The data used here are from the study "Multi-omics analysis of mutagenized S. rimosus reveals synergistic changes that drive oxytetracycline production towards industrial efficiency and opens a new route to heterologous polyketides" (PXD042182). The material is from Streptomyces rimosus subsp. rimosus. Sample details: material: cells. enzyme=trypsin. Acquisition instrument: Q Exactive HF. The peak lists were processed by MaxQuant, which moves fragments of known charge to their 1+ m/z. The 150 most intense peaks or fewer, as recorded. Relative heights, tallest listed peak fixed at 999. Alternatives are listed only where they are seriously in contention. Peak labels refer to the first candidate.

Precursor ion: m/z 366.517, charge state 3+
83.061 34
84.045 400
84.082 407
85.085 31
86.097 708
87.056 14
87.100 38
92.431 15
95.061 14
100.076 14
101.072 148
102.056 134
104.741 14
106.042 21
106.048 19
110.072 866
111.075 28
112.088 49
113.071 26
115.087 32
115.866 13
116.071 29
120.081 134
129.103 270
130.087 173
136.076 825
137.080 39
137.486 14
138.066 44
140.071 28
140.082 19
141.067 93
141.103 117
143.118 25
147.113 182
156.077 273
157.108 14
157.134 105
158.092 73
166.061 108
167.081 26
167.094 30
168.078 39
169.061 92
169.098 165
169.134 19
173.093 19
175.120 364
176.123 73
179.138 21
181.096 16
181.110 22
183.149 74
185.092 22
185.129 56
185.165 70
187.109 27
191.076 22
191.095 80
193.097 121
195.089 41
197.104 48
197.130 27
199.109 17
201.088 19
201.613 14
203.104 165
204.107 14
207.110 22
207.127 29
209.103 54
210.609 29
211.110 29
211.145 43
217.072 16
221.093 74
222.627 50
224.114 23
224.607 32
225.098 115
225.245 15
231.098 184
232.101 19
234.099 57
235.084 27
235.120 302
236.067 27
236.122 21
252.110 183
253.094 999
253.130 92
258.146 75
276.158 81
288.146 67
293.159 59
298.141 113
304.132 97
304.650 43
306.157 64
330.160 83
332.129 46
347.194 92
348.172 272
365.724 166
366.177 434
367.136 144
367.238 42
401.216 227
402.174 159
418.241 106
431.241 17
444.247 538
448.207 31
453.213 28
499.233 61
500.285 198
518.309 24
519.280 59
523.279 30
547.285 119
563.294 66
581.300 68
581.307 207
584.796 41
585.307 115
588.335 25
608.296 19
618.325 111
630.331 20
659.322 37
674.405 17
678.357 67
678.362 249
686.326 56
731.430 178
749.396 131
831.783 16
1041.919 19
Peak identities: 147.113 -> y1, 276.158 -> y2, 347.194 -> y3, 444.247 -> y4, 222.627 -> y4^2, 581.307 -> y5, 678.357 -> y6, 749.396 -> y7, 129.103 -> y1-H2O, 130.087 -> y1-NH3, 258.146 -> y2-H2O, 563.294 -> y5-H2O, 168.078 -> b2-H2O, 169.061 -> b2-NH3, 499.233 -> b5-H2O, 101.072 -> a1, 158.092 -> a2, 298.141 -> PAE internal, 306.157 -> APH internal, 84.045 -> Imm-E-H2O, 84.082 -> Imm-K-NH3, 102.056 -> Imm-E, 110.072 -> Imm-H, 136.076 -> Imm-Y, 85.085 -> Imm-K-NH3 isotope, 111.075 -> Imm-H isotope, 137.080 -> Imm-Y isotope
Proposed peptides: {"QGYAPHPAEK": "99%"}
PTMs: none
Elemental formula: C49H72N14O15
Backbone bonds with an ion: 7 of 9
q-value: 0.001
From protein: Xylulose kinase (xylB3, A0ABY3Z861)
Residues: 29-38
Taxon: Streptomyces rimosus